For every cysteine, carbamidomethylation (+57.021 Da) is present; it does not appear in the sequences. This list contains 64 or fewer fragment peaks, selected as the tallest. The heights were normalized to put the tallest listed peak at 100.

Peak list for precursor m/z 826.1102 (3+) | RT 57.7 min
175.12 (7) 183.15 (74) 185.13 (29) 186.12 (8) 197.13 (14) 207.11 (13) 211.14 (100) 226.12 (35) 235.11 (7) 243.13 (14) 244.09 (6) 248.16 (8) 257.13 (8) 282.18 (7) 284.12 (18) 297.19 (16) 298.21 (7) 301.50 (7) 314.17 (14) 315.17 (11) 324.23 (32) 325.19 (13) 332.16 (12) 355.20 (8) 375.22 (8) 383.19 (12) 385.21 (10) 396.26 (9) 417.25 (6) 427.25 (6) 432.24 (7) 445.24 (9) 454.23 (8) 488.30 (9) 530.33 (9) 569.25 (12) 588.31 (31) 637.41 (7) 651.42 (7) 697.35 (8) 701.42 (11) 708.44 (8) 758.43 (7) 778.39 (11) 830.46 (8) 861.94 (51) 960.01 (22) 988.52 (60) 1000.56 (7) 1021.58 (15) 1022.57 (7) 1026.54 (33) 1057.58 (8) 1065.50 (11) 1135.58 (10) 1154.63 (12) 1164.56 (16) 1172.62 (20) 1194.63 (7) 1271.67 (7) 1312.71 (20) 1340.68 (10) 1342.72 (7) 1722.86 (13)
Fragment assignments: 248.16 [y2 +TK], 588.31 [y5 +PGW], 1026.54 [y9], 1154.63 [y10 +K], 1340.68 [y12 +AD], 861.94 [y16^2+], 960.01 [y18^2+ +PV], 235.11 [b2 +YA], 332.16 [b3 +P], 445.24 [b4 +L], 207.11 [a2], 417.25 [a4], 282.18 [APL internal], 284.12 [PAD internal], 315.17 [ADK internal], 324.23 [PLL internal], 325.19 [PNL internal], 383.19 [VPAD internal], 454.23 [PADVA internal], 569.25 [PADVAD internal]
Likeliest peptide: YAPLLPVPADVADKPNLNPGWTK, probability 90%
Modifications: none
Calculated monoisotopic mass: 2475.3162 Da
Precursor mass error: -3.0 ppm
Matched intensity: 33%
Cleavages seen: 10 of 22
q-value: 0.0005
Neutral mass: 2475.309 Da
Order taken from the database: Y1-A2, P6-V7, P8-V11, A12-D13, P15-N18, P19-W21, T22-K23

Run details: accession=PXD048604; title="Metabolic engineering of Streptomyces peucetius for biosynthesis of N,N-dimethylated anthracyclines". The material is from Streptomyces peucetius subsp. caesius. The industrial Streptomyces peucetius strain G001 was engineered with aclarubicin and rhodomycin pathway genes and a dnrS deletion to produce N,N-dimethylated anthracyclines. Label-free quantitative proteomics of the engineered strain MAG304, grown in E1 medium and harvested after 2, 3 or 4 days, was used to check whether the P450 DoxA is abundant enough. The digesting enzyme was trypsin. Recorded with HCD fragmentation (instrument: Q Exactive HF).